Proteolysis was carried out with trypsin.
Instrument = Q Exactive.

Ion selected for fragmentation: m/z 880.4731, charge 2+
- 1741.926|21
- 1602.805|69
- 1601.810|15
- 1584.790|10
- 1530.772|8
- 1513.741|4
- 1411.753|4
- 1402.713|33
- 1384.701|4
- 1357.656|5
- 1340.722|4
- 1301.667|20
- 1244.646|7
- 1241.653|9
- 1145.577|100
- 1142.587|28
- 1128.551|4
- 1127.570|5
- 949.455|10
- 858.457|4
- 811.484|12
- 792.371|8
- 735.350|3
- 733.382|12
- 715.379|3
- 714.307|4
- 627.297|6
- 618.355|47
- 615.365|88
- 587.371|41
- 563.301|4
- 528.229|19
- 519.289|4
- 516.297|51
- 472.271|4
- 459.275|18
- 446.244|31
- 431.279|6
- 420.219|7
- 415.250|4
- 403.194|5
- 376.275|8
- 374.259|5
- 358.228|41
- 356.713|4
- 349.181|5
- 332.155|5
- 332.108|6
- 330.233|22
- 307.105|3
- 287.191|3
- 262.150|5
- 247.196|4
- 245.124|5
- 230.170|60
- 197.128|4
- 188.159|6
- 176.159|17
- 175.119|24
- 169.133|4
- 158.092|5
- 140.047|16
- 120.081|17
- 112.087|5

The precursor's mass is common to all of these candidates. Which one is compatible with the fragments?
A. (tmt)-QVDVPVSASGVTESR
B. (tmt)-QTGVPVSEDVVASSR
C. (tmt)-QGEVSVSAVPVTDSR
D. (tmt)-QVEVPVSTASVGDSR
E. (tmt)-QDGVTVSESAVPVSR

(B)
b and y ions matched: 5 for A, 21 for B, 5 for C, 5 for D and 4 for E.

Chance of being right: 99%
Ion assignments:
112.087 imm R-17
158.092 y(1)-17
169.133 internal VP-28
175.119 y(1)
197.128 internal VP
230.170 cleaved tag
245.124 y(2)-17
262.150 y(2)
330.233 a(1)
332.108 internal SED
332.155 y(3)-17
349.181 y(3)
358.228 b(1)
403.194 y(4)-17
420.219 y(4)
431.279 a(2)
459.275 b(2)
516.297 b(3)
519.289 y(5)
528.229 internal PVSED
587.371 a(4)
615.365 b(4)
618.355 y(6)
627.297 internal PVSEDV
733.382 y(7)
811.484 b(6)
949.455 y(9)
1127.570 y(11)-18
1128.551 y(11)-17
1142.587 b(9)
1145.577 y(11)
1241.653 b(10)
1244.646 y(12)
1301.667 y(13)
1340.722 b(11)
1384.701 y(14)-18
1402.713 y(14)
1411.753 b(12)